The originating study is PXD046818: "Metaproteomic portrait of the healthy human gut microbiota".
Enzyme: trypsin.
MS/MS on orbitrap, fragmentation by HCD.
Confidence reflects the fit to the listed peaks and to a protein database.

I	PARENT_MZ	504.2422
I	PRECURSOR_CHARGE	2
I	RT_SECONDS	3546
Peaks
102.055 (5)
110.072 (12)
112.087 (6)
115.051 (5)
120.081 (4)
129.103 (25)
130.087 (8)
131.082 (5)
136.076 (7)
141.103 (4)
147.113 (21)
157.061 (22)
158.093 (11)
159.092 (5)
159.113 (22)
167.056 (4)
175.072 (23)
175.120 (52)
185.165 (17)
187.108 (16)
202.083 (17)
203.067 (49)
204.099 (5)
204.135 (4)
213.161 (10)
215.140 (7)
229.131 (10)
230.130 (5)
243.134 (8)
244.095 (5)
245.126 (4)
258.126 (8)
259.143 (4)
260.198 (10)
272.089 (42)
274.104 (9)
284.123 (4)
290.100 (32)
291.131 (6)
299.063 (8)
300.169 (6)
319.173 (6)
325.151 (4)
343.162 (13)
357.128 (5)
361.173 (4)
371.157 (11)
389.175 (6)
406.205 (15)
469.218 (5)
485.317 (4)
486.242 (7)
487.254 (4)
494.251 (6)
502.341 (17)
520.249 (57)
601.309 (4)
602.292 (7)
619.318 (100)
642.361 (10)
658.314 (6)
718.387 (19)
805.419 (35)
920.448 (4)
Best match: SDSVVNSGSR (99%)
PTMs: none
Cleavages seen: 8 of 9
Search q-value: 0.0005
Order not shown by the fragments: G8-S9
Assigned peaks:
112.09  R-NH3 immonium
158.09  y1-NH3+
159.11  SV-CO internal
175.07  a2+
175.12  y1+
187.11  SV internal
202.08  NS internal
203.07  b2+
245.13  y2-NH3+
272.09  b3-H2O+
290.10  b3+
319.17  y3+
371.16  b4-H2O+
389.18  y4-NH3+
406.21  y4+
520.25  y5+
601.31  y6-H2O+
602.29  y6-NH3+
619.32  y6+
718.39  y7+
805.42  y8+
920.45  y9+